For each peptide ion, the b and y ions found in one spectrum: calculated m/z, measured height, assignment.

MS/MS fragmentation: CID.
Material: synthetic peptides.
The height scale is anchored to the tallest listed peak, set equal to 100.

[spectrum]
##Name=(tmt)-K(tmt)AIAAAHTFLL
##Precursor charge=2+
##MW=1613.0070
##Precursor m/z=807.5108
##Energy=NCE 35
741.96 <100> [b10++]
685.42 <45> [b9++]
611.89 <34> [b8++]
561.36 <24> [b7++]
984.66 <16> [b6]
492.83 <7> [b6++]
913.62 <7> [b5]
630.36 <4> [y5]
771.55 <4> [b3]
842.59 <4> [b4]
457.32 <3> [b5++]
493.30 <3> [y4]
587.43 <3> [b1]
658.47 <2> [b2]
701.40 <2> [y6]
772.44 <2> [y7]
843.47 <2> [y8]
1121.72 <2> [b7]
956.56 <1> [y9]

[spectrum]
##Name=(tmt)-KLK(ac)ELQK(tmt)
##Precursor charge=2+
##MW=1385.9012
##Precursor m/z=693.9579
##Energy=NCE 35
376.28 <100> [y1]
641.45 <98> [b3]
746.46 <93> [y4]
471.35 <63> [b2]
916.57 <55> [y5]
617.42 <13> [y3]
1011.64 <11> [b6]
770.50 <10> [b4]
1029.65 <10> [y6]
504.33 <6> [y2]
515.33 <5> [y6++]
506.32 <4> [b6++]
442.29 <3> [b5++]
458.79 <2> [y5++]
883.58 <2> [b5]

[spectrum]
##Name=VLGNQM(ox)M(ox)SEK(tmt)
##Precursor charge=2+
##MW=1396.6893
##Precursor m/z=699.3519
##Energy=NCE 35
593.28 <100> [y8++]
649.82 <41> [y9++]
376.28 <29> [y1]
659.32 <28> [b6]
592.35 <27> [y3]
886.42 <26> [y5]
564.76 <21> [y7++]
739.39 <20> [y4]
507.74 <18> [y6++]
505.32 <12> [y2]
1185.54 <7> [y8]
512.28 <6> [b5]
1022.43 <6> [b9]
384.22 <5> [b4]
1014.48 <5> [y6]
893.39 <3> [b8]
443.71 <1> [y5++]

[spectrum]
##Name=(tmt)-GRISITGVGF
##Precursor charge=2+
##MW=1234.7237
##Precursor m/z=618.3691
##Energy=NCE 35
507.32 <100> [b8++]
535.83 <88> [b9++]
457.78 <65> [b7++]
914.56 <24> [b7]
1013.63 <20> [b8]
223.11 <12> [y2]
429.27 <9> [b6++]
443.29 <9> [b2]
756.49 <9> [b5]
322.18 <7> [y3]
379.20 <6> [y4]
857.54 <6> [b6]
1070.65 <6> [b9]
480.25 <4> [y5]
643.41 <3> [b4]
287.19 <2> [b1]
556.38 <2> [b3]
593.33 <1> [y6]

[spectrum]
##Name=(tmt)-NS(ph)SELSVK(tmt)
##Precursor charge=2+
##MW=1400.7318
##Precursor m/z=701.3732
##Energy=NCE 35
376.28 <100> [y1]
891.53 <90> [y6]
675.46 <69> [y4]
840.37 <45> [b5]
562.38 <44> [y3]
475.34 <40> [y2]
511.21 <25> [b2]
727.29 <25> [b4]
1026.47 <25> [b7]
344.21 <24> [b1]
804.50 <19> [y5]
529.77 <10> [y7++]
1058.53 <8> [y7]
598.24 <7> [b3]
402.76 <6> [y5++]
446.27 <5> [y6++]
927.40 <5> [b6]
338.23 <2> [y4++]

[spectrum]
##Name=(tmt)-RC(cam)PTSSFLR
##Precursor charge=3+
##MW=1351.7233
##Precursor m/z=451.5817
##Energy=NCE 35
589.81 <100> [b8++]
533.27 <92> [b7++]
609.34 <35> [y5]
273.65 <28> [b2++]
175.12 <25> [y1]
522.30 <24> [y4]
807.44 <24> [y7]
435.27 <17> [y3]
459.74 <14> [b6++]
193.64 <11> [b1++]
386.27 <9> [b1]
416.22 <8> [b5++]
355.70 <7> [y6++]
404.22 <6> [y7++]
484.24 <6> [y8++]
710.38 <6> [y6]
288.20 <5> [y2]
372.70 <5> [b4++]
1065.53 <3> [b7]
322.18 <1> [b3++]
546.30 <1> [b2]
967.47 <1> [y8]

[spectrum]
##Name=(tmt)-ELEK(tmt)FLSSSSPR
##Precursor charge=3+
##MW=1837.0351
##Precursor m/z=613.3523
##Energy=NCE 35
740.43 <100> [b9++]
553.34 <80> [b5++]
783.94 <57> [b10++]
832.47 <46> [b11++]
479.80 <36> [b4++]
653.39 <32> [b7++]
601.34 <30> [b3]
359.21 <21> [b1]
620.30 <21> [y6]
683.88 <20> [y10++]
619.36 <18> [y9++]
733.38 <18> [y7]
696.91 <14> [b8++]
880.45 <12> [y8]
472.30 <11> [b2]
533.27 <9> [y5]
272.17 <5> [y2]

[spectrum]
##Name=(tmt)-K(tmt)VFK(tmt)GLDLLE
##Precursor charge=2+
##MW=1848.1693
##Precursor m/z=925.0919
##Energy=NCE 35
738.48 <100> [b7++]
851.57 <43> [b9++]
795.02 <41> [b8++]
680.97 <10> [b6++]
587.43 <6> [b1]
624.43 <5> [b5++]
1262.76 <4> [y9]
686.50 <3> [b2]
833.56 <3> [b3]
1016.62 <3> [y7]
1163.69 <3> [y8]
582.35 <2> [y8++]
659.36 <1> [y6]

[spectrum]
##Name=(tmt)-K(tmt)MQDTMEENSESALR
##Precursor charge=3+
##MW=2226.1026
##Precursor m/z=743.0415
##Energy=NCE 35
481.28 <100> [b4++]
726.37 <48> [b8++]
1034.47 <45> [y9]
661.85 <42> [b7++]
662.35 <42> [y6]
1027.00 <39> [b14++]
1266.56 <39> [y11]
783.39 <37> [b9++]
587.43 <31> [b1]
961.55 <30> [b4]
891.43 <29> [b11++]
446.27 <24> [y4]
905.43 <24> [y8]
597.32 <20> [b6++]
776.39 <19> [y7]
531.80 <18> [b5++]
970.46 <18> [b13++]
826.90 <15> [b10++]
934.94 <15> [b12++]
359.24 <12> [y3]
1165.52 <12> [y10]
423.77 <11> [b3++]
583.26 <11> [y10++]
517.74 <8> [y9++]
575.31 <8> [y5]
691.30 <8> [y12++]
718.47 <8> [b2]
294.22 <7> [b1++]
633.79 <4> [y11++]
1381.59 <4> [y12]
846.53 <2> [b3]
1062.60 <2> [b5]
1193.64 <2> [b6]
1640.69 <2> [y14]
1322.68 <1> [b7]

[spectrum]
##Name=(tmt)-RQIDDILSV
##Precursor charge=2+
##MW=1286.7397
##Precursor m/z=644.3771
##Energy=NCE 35
429.24 <100> [b5++]
542.32 <65> [b7++]
585.84 <42> [b8++]
371.72 <30> [b4++]
485.78 <22> [b6++]
970.55 <9> [b6]
1083.64 <9> [b7]
857.47 <7> [b5]
742.44 <6> [b4]
627.41 <4> [b3]
205.12 <2> [y2]
386.27 <2> [b1]
514.33 <2> [b2]
318.20 <1> [y3]

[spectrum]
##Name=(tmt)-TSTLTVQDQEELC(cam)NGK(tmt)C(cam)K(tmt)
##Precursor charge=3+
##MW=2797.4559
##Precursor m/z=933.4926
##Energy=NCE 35
475.80 <100> [y4++]
1075.58 <25> [b8]
950.59 <16> [y4]
960.56 <13> [b7]
832.50 <10> [b6]
632.38 <9> [b4]
733.43 <9> [b5]
669.38 <8> [y7++]
862.45 <8> [y10++]
519.30 <7> [b3]
893.56 <7> [y3]
376.28 <5> [y1]
536.31 <5> [y2]
1064.63 <5> [y5]
1332.68 <5> [b10]
1461.73 <5> [b11]
798.42 <4> [y9++]
1033.52 <4> [y13++]
532.82 <3> [y5++]
612.83 <3> [y6++]
919.96 <3> [y11++]
1084.05 <3> [y14++]
1132.09 <3> [b16++]
331.22 <2> [b1]
418.25 <2> [b2]
447.29 <2> [y3++]
1203.64 <2> [b9]
1224.66 <2> [y6]
983.99 <1> [y12++]
1337.74 <1> [y7]
1574.81 <1> [b12]